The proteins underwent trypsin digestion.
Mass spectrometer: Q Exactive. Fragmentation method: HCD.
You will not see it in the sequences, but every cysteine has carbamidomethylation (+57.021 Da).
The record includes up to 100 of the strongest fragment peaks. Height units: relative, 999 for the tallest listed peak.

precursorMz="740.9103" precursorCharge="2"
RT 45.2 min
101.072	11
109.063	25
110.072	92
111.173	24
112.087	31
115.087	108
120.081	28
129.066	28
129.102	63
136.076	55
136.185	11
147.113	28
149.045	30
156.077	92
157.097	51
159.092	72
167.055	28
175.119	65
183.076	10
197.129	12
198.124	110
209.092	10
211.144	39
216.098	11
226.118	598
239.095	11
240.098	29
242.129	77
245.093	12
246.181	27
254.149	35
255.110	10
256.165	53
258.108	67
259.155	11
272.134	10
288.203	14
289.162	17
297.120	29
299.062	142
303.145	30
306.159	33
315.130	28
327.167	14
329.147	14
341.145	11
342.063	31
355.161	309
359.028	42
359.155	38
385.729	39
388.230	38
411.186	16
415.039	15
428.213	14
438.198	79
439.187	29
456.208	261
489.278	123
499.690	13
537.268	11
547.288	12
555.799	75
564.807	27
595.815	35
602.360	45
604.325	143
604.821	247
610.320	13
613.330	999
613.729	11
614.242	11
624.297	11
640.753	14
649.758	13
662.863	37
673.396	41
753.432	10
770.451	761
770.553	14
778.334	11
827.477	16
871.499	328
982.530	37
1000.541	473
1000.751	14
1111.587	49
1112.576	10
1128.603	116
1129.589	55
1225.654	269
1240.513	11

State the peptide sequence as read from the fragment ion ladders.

The precursor, m/z 740.9103 with charge state 2+, has neutral mass 1479.806 Da.

The y series goes from the C-terminus, and its starting value is water plus a proton (19.018):
y1 175.119: +156.101 = R
y2 289.162: +114.043 = N
y3 388.230: +99.068 = V
y4 489.278: +101.048 = T
y5 602.360: +113.082 = L/I
y6 673.396: +71.036 = A
y7 770.451: +97.055 = P
y8 871.499: +101.048 = T
y9 1000.541: +129.042 = E
y10 1128.603: +128.062 = Q
y11 1225.654: +97.051 = P
From the last y ion to the whole peptide (MH+): 255.16 = perhaps R + V (order unknown)

From a start of one proton (1.007), the b ions read from the N-terminal end:
b ion 157.097: +156.090 = perhaps R, or G + V (order unknown)
b ion 256.165: +99.068 = V
b ion 610.320: +354.155 = a gap (residues unknown)

Result: (156.090 Da)VPQETPALTVNR, incomplete where a mass is shown. L stands for leucine or isoleucine, which have the same mass.

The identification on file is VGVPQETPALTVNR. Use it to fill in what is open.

The gap of 156.090 is VG, calculated 156.090.
Whole peptide: calculated 1479.805 Da, measured 1479.806.

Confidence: high, 99%
Explained peaks:
immonium Q: 101.072
immonium R-NH3: 112.087
a2: 129.102
b2: 157.097
y1: 175.119
internal-VP: 197.129
internal-PQ-CO: 198.124
internal-PQ: 226.118
internal-QE-H2O: 240.098
internal-GVP: 254.149
b3: 256.165
internal-QE: 258.108
y2-NH3: 272.134
y2: 289.162
internal-QET-H2O: 341.145
internal-PQE: 355.161
internal-QET: 359.155
y7++: 385.729
y3: 388.230
internal-PQET: 456.208
y4: 489.278
y10-H2O++: 555.799
y10++: 564.807
y5: 602.360
y11-H2O++: 604.325
y11-NH3++: 604.821
b6: 610.320
y11++: 613.330
internal-PQETPA: 624.297
y12++: 662.863
y6: 673.396
y7-NH3: 753.432
y7: 770.451
y8: 871.499
y9-H2O: 982.530
y9: 1000.541
y10: 1128.603
y11: 1225.654